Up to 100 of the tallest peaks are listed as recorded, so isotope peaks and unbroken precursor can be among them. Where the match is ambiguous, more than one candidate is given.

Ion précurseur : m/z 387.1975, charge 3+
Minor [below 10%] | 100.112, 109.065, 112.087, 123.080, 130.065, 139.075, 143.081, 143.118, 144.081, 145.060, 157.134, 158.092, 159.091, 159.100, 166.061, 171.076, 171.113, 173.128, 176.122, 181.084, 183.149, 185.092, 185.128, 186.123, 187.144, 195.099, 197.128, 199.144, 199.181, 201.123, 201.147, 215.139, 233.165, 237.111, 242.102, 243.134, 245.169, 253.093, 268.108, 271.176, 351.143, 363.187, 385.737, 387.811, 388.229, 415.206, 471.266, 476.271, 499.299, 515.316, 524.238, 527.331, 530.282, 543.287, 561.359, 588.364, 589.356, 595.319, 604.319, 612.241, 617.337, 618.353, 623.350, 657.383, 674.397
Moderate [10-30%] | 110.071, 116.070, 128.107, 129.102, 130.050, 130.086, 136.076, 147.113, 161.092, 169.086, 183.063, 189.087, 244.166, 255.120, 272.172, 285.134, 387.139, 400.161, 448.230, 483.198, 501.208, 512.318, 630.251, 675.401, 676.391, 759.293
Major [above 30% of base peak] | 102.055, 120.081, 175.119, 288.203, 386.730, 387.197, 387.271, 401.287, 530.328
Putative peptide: FHDTEELLR [confident, 99%]
Modifications: none; Chemical formula: C51H78N14O17; Calculated mass: 1158.5669 Da; Explained intensity: 50%; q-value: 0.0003; Measured neutral mass: 1158.571 Da; Order not fixed by the main ion series: F1-H2
Fragment annotation: y1 175.119, y2 288.203, y3 401.287, y3++ 201.147, y4 530.328, b2 285.134, b3 400.161, b4 501.208, b5 630.251, b6 759.293, y1-NH3 158.092, y2-NH3 271.176, y4-H2O 512.318, b4-H2O 483.198, b4-H2O++ 242.102, b5-H2O 612.241, precursor+++ 387.197, internal EL-CO 215.139, internal EL 243.134, internal HD 253.093, imm. E 102.055, imm. H 110.071, imm. R-NH3 112.087, imm. F 120.081, y1 isotope 176.122

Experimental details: Derived from Nicotiana benthamiana. Conditions of this sample: material: leaf nuclear fractions and isolated Cajal bodies; extract: fluorescence-activated sorted nuclei and particles, crosslink reversed; method: label-free, Orbitrap Exploris 480, top20 HCD; pooled peak list. The digestion used trypsin. These are deconvoluted peaks, so an ion of higher charge, the precursor included, can appear at its 1+ m/z.